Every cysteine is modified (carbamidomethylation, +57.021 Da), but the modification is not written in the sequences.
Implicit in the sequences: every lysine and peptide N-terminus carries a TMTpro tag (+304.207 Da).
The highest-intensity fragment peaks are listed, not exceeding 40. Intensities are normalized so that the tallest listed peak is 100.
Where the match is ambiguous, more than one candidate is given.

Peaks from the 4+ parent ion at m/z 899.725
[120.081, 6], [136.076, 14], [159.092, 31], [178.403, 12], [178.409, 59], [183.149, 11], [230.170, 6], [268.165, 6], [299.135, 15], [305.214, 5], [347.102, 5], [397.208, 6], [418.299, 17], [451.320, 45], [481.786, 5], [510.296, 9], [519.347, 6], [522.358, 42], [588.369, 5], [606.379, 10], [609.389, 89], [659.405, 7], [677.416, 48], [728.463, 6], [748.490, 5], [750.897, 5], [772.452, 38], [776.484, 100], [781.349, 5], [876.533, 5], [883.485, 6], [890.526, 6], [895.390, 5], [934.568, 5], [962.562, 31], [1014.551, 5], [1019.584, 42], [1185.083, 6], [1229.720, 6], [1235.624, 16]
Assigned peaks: y1 +K (451.320) | y2 +A (522.358) | y3 +S (609.389) | y4 +Y (772.452) | y6 +NQ (1014.551) | b1 +I (418.299) | b2 +T (519.347) | b3 +S (606.379) | b4 +A (677.416) | b5 +V (776.484) | b6 +W (962.562) | b7 +G (1019.584) | b9 +PL (1229.720) | y5-NH3 (883.485) | b3-H2O (588.369) | b4-H2O (659.405) | a5 (748.490) | a6 (934.568) | int GPL (268.165) | int GEC (347.102) | int PLGE (397.208) | imm(Y) (136.076) | imm(W) (159.092) | cleaved tag (305.214)
Top candidate: ITSAVWGPLGECIIAGHESGELNQYSAK, 0.90
PTMs: only the fixed ones
Elemental formula: C147[13C]14H253N37[15N]4O49S
Calculated monoisotopic mass: 3594.8638 Da
Intensity explained: 77%
Backbone bonds with an ion: 13 of 27
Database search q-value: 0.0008
Protein: Eukaryotic translation initiation factor 3 subunit I (EIF3I, Q13347)
Taxon: Homo sapiens
Measured neutral mass: 3594.871 Da

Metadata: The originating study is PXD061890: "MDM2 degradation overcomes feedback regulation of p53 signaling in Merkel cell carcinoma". The sample derives from Homo sapiens. Digestion enzyme: trypsin. Which instrument and fragmentation? Orbitrap Fusion Lumos and HCD.